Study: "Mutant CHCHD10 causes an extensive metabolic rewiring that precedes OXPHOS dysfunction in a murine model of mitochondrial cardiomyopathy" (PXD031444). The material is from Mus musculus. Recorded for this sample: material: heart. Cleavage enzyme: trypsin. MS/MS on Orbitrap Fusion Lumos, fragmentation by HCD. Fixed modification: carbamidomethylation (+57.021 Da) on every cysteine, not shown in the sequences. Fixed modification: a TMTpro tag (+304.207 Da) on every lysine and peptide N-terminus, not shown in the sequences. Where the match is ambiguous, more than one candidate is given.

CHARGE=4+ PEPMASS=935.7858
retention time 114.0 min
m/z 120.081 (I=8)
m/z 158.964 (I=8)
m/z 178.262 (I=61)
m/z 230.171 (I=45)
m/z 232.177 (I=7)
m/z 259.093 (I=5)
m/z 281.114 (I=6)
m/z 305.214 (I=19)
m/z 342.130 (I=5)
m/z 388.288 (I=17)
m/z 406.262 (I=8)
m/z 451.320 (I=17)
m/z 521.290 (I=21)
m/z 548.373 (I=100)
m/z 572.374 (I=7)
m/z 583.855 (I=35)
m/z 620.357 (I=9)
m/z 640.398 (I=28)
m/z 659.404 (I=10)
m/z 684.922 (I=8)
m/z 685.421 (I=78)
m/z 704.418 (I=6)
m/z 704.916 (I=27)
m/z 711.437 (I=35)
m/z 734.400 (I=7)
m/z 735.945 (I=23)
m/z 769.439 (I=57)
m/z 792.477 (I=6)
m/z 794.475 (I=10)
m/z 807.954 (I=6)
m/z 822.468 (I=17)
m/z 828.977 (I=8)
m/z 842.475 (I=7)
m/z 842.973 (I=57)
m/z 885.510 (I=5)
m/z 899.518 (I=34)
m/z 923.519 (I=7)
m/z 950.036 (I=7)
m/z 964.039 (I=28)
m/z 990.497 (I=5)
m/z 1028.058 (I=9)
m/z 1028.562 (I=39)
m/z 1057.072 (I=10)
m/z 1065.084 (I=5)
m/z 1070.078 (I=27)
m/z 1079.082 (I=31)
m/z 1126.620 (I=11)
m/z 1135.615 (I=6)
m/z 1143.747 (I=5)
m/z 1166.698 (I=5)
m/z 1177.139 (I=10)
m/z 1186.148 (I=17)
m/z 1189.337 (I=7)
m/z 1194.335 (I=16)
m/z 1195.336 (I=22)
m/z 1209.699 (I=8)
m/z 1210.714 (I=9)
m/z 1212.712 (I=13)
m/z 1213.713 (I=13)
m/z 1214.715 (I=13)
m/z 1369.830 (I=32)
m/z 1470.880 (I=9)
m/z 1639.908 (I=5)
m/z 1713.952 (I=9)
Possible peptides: {"TDVNKIEEFLEETLTPEKYPK": 0.99}
Theoretical neutral mass: 3739.1078 Da
Error: +1.7 ppm
Matched intensity: 69%
Bond coverage: 19 of 20
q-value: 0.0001
Protein: Chloride intracellular channel protein 5 (Clic5, Q8BXK9)
Protein positions: 83-103
Neutral mass: 3739.114 Da
Peak identities: 451.320 (y1) | 548.373 (y2) | 711.437 (y3) | 1143.747 (y4) | 572.374 (y4^2) | 1369.830 (y6) | 685.421 (y6^2) | 1470.880 (y7) | 735.945 (y7^2) | 406.262 (b1) | 521.290 (b2) | 620.357 (b3) | 734.400 (b4) | 1166.698 (b5) | 583.855 (b5^2) | 640.398 (b6^2) | 704.916 (b7^2) | 769.439 (b8^2) | 842.973 (b9^2) | 899.518 (b10^2) | 964.039 (b11^2) | 1028.562 (b12^2) | 1079.082 (b13^2) | 1135.615 (b14^2) | 1186.148 (b15^2) | 1070.078 (b13-H2O^2) | 1126.620 (b14-H2O^2) | 1177.139 (b15-H2O^2) | 259.093 (int. EE) | 659.404 (int. PEK) | 822.468 (int. PEKY) | 120.081 (imm(F)) | 305.214 (intact tag)